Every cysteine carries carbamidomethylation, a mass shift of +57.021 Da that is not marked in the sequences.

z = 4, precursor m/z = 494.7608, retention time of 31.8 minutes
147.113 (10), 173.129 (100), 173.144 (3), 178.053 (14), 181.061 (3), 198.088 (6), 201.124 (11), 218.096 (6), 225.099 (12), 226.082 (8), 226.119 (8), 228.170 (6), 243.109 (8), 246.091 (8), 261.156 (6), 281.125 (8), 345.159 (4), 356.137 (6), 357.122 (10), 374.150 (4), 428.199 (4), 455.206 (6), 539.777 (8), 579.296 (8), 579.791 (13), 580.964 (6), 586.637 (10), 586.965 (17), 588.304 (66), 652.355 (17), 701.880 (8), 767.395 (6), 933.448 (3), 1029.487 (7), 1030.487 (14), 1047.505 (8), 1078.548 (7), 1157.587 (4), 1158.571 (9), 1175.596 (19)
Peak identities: y1 = 147.113; y2 = 261.156; y9 = 1078.548; y9^2+ = 539.777; y10 = 1175.596; y10^2+ = 588.304; y11^2+ = 652.355; y12^2+ = 701.880; b2 = 201.124; y10-H2O = 1157.587; y10-NH3 = 1158.571; y10-H2O^2+ = 579.296; y10-NH3^2+ = 579.791; a2 = 173.129; internal NM-CO = 218.096; internal VK = 228.170; internal QN = 243.109; internal NM = 246.091; internal NMV = 345.159; internal QNM = 374.150
Rank 1: SLQNMVKPPRLFGCSNK, probability 99%
PTMs: only the fixed ones
Elemental formula: C85H142N26O24S2
Precursor error: +0.5 ppm
Matched intensity: 66%
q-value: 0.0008
Neutral mass: 1975.014 Da
Order taken from the database: S1-L2, Q3-M5, P9-S15

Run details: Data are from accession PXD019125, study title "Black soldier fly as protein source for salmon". In terms of species, the sample is from Salmo salar. Recorded for this sample: material: skin mucus; time: 7 weeks of feeding. Proteolysis: trypsin. Spectra were acquired by HCD fragmentation; the instrument was Q Exactive.